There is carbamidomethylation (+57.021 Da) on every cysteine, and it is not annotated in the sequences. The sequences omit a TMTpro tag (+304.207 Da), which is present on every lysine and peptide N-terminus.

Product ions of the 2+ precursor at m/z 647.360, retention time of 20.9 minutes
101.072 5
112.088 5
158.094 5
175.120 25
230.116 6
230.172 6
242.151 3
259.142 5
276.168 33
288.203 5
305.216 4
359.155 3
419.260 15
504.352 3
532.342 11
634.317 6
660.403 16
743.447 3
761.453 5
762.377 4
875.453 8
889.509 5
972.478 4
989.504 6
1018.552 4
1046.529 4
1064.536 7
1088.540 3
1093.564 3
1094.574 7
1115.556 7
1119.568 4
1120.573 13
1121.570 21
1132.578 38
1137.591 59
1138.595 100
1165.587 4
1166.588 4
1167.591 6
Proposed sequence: NLQTQETR
Conf.: 99%
Other contenders: none found
PTMs: only the fixed ones
Chemical formula: C47[13C]7H93N15[15N]2O19
Share of listed intensity explained: 33%
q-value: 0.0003
Source protein: Receptor-type tyrosine-protein phosphatase-like N (Ptprn, Q60673)
Location: 858-865
Taxon: Mus musculus
Peaks accounted for: 175.12: y_1, 276.17: y_2, 634.32: y_5, 762.38: y_6, 419.26: b_1, 532.34: b_2, 660.40: b_3, 761.45: b_4, 889.51: b_5, 1018.55: b_6, 158.09: y_1-17, 259.14: y_2-17, 743.45: b_4-18, 504.35: a_2, 359.16: int. TQE, 101.07: Imm-Q, 112.09: Imm-R-17, 305.22: intact tag

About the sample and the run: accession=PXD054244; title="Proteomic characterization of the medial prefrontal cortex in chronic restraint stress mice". Taxonomy: Mus musculus. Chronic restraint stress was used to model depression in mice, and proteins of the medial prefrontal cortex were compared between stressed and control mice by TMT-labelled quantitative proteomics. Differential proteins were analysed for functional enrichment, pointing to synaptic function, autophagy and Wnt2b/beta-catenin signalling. Recorded for this sample: material: medial prefrontal cortex. Digested with trypsin. Mass spectrometer: Orbitrap Fusion Lumos.